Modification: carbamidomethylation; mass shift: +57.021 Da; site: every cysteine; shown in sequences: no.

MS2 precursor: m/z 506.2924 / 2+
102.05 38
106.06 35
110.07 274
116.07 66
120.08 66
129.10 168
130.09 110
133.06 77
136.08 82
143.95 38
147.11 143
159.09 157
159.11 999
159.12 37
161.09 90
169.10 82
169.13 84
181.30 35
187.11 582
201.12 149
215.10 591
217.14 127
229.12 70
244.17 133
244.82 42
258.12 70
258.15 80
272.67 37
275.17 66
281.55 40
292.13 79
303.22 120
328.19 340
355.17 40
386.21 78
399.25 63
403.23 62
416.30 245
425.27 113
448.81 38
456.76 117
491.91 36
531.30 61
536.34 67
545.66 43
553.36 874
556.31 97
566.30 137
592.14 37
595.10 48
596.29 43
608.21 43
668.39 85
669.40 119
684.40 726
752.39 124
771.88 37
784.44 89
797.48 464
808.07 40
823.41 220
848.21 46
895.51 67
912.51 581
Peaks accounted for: [(147.11, "y1 +K"), (303.22, "y2 +R"), (416.30, "y3 +L"), (553.36, "y4 +H"), (684.40, "y5 +M"), (797.48, "y6 +L"), (912.51, "y7 +D"), (215.10, "b2 +VD"), (328.19, "b3 +L"), (596.29, "b5 +MH"), (129.10, "y1-H2O"), (130.09, "y1-NH3"), (187.11, "a2"), (201.12, "internal DL-CO"), (229.12, "internal DL"), (110.07, "imm. H")]
Sequence: VDLMHLRK
Assignment confidence: near certain, 99%
PTMs: none | Chemical formula: C44H78N14O11S | Calculated mass: 1010.5695 Da | Bond coverage: 7 of 7 | Protein match: Ras-related protein M-Ras (MRAS, O14807) | Position in protein: 128-135 | Taxon: Homo sapiens | Measured neutral mass: 1010.570 Da | Order not fixed by the main ion series: none

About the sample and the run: This one is from Homo sapiens. Digest: trypsin. Spectra were acquired by HCD fragmentation.